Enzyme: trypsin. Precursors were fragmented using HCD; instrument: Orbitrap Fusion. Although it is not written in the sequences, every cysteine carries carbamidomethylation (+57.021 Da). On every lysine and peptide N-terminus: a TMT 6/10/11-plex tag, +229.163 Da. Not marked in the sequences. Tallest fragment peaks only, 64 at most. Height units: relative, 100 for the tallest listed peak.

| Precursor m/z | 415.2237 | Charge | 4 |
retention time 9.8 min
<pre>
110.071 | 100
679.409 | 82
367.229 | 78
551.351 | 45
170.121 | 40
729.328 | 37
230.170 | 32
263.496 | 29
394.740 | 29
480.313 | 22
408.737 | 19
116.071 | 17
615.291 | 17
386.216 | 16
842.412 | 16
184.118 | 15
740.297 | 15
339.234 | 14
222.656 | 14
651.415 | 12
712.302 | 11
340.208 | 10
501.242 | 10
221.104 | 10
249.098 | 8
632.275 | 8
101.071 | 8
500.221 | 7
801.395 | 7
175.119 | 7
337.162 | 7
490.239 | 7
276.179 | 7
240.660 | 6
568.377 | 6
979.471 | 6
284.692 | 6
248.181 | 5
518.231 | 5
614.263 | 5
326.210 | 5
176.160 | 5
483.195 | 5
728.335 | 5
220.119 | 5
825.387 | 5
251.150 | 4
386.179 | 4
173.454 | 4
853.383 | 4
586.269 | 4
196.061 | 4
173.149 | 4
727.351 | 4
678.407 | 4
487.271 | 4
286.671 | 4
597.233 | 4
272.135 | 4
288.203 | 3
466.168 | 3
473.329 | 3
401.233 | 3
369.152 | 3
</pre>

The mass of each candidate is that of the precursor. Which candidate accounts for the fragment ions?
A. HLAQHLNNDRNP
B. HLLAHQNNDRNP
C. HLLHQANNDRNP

HLAQHLNNDRNP, candidate A.

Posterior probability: 99%
What each peak is: 101.071 imm(Q), 110.071 imm(H), 116.071 y1, 184.118 b1 2+, 230.170 cleaved tag, 240.660 b2 2+, 251.150 internal-HL, 272.135 internal-DR, 276.179 b3 2+, 337.162 internal-AQH, 339.234 a1, 340.208 b4 2+, 367.229 b1, 386.179 internal-NDR, 386.216 y3, 408.737 b5 2+, 480.313 b2, 490.239 y8 2+, 500.221 internal-NNDR, 501.242 y4, 551.351 b3, 615.291 y5, 651.415 a4, 679.409 b4, 712.302 y6-NH3, 729.328 y6, 825.387 y7-NH3, 842.412 y7, 979.471 y8